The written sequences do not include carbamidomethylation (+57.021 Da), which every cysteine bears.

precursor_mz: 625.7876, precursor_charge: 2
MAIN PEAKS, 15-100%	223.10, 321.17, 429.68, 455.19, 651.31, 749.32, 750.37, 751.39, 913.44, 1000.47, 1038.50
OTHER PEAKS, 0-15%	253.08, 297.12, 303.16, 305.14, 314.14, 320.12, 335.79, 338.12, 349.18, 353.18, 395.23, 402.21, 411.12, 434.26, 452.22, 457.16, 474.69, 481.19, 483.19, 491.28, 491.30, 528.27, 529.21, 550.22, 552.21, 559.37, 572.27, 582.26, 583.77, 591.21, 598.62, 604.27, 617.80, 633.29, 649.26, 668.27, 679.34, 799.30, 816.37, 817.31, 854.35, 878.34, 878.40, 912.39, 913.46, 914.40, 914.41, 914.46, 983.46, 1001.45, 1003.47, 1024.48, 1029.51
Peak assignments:
321.17 → y(3) +SSK
434.26 → y(4) +I
491.28 → y(5) +G
651.31 → y(6) +C
750.37 → y(7) +V
913.44 → y(8) +Y
1000.47 → y(9) +S
817.31 → b(7)
303.16 → y(3)-H2O
633.29 → y(6)-H2O
983.46 → y(9)-NH3
320.12 → b(3)-H2O
483.19 → b(4)-H2O
582.26 → b(5)-H2O
799.30 → b(7)-H2O
912.39 → b(8)-H2O
Potential peptides:
  SYSYVCGISSK: 99%
Mods: only the fixed ones
Formula: C54H83N13O19S
Calculated mass: 1249.5649 Da
Cleavages seen: 7 of 10
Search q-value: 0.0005
Taxon: Mus musculus

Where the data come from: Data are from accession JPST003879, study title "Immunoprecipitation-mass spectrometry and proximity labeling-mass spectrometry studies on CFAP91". The sample comes from Mus musculus. Sample details: method: nanoLC-MS/MS, timsTOF Pro. The sample was digested using trypsin.